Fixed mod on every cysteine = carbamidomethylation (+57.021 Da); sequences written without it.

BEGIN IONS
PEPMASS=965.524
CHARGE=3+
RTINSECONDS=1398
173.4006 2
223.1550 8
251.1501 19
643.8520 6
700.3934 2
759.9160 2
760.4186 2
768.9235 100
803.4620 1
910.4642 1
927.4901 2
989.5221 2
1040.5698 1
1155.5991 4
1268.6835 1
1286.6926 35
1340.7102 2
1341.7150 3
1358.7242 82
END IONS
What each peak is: no ion series assigned
Peptide candidates: no confident match

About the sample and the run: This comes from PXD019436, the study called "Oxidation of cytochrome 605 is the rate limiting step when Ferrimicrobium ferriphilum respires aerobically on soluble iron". The sample was sourced from Ferrimicrobium acidiphilum DSM 19497. The proteins underwent trypsin digestion. Acquired on Orbitrap Fusion with HCD.